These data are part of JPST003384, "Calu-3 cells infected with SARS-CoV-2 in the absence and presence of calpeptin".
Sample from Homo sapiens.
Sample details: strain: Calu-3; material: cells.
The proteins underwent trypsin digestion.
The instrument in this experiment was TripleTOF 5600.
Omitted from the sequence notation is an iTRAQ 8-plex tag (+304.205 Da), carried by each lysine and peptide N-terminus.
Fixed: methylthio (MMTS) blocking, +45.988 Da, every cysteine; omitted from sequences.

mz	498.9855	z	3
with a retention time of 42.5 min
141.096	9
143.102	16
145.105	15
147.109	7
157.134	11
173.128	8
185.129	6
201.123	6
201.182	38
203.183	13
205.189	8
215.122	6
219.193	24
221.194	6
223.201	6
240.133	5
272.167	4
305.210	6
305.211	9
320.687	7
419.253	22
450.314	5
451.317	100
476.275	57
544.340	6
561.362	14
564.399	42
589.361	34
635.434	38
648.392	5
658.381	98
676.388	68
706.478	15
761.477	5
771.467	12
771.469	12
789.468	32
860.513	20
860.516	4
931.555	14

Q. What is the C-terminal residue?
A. K = lysine.

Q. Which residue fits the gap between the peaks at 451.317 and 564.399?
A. Gap: 113.082 | Match: leucine or isoleucine (L/I) | Residue mass: 113.084

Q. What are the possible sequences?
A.
  NGLSLAALK: high

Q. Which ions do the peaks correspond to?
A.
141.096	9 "unassigned"
143.102	16 "unassigned"
145.105	15 "unassigned"
147.109	7 "unassigned"
157.134	11 "int(LA-28)"
173.128	8 "int(LS-28)"
185.129	6 "int(LA)"
201.123	6 "int(LS)"
201.182	38 "unassigned"
203.183	13 "unassigned"
205.189	8 "unassigned"
215.122	6 "unassigned"
219.193	24 "unassigned"
221.194	6 "unassigned"
223.201	6 "unassigned"
240.133	5 "unassigned"
272.167	4 "unassigned"
305.210	6 "unassigned"
305.211	9 "cleaved tag"
320.687	7 "unassigned"
419.253	22 "b(1)"
450.314	5 "unassigned"
451.317	100 "y(1)"
476.275	57 "b(2)"
544.340	6 "unassigned"
561.362	14 "a(3)"
564.399	42 "y(2)"
589.361	34 "b(3)"
635.434	38 "y(3)"
648.392	5 "a(4)"
658.381	98 "b(4)-18"
676.388	68 "b(4)"
706.478	15 "y(4)"
761.477	5 "a(5)"
771.467	12 "b(5)-18"
771.469	12 "unassigned"
789.468	32 "b(5)"
860.513	20 "b(6)"
860.516	4 "unassigned"
931.555	14 "b(7)"

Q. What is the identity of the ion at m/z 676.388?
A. m/z 676.388 is labelled b(4), which refers to the first 4 residues (NGLS), charge 1+.

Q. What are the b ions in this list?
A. b1, b2, b3, b4, b5, b6 and b7.

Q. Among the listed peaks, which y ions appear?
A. y1, y2, y3 and y4.